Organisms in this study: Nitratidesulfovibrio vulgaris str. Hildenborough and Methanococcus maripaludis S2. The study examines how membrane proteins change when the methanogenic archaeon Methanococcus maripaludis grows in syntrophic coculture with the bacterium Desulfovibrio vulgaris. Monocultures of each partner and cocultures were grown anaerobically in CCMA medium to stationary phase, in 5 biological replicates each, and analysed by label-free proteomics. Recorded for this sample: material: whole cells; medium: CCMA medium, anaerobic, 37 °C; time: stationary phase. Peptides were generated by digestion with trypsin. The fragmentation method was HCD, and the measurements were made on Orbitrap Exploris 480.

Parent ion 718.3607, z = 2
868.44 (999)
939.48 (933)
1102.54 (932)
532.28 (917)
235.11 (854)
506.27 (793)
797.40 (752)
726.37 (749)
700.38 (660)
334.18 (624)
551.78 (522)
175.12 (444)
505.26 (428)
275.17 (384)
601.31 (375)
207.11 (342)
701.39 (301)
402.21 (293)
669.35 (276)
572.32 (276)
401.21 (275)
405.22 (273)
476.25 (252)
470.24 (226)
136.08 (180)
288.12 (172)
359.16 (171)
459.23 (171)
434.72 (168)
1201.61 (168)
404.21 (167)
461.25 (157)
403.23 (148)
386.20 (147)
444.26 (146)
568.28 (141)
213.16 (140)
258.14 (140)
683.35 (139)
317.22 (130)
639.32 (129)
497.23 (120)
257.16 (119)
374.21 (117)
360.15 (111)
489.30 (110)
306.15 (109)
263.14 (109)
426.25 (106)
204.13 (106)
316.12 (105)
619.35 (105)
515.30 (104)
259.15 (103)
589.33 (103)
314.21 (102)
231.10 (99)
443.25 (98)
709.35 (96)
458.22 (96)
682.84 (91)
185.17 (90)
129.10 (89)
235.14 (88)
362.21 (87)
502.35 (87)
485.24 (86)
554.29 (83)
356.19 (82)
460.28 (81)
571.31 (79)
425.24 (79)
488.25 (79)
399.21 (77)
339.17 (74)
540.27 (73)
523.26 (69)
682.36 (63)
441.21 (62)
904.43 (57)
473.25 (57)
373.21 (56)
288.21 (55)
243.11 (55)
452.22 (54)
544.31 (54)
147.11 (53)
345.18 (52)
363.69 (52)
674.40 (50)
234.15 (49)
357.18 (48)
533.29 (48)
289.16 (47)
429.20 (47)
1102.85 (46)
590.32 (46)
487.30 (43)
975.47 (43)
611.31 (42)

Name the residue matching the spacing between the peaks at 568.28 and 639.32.
Gap of 71.04 observed, consistent with residue mass 71.04 for alanine (A).

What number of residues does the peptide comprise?
14 amino acid residues.

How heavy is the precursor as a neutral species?
Multiplying (m/z − 1.00728) by 2 gives a neutral mass of 1434.707 Da.

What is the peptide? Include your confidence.
AYVYAAAGHAGQTR
Reliability: almost certain
Other contenders: nothing close

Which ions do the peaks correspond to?
136.08 imm. Y, 175.12 y1, 207.11 a2, 235.11 b2, 235.14 int. YV-28, 263.14 int. YV, 306.15 int. YAA, 334.18 b3, 363.69 y7^2, 399.21 y8^2, 405.22 int. VYAA, 434.72 y9^2, 470.24 y10^2, 551.78 y11^2, 568.28 b5, 601.31 y12^2, 639.32 b6, 669.35 y6, 682.84 y13^2, 709.35 p-18^2, 726.37 y7, 797.40 y8, 868.44 y9, 904.43 b9, 939.48 y10, 975.47 b10, 1102.54 y11, 1201.61 y12

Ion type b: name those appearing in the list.
b2, b3, b5, b6, b9 and b10.

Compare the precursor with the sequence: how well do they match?
The theoretical value, m/z 718.3575, yields a relative error of +4.5 ppm.

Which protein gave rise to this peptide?
GTP pyrophosphokinase (relA, Q72AB4, Nitratidesulfovibrio vulgaris), residues 26 to 39.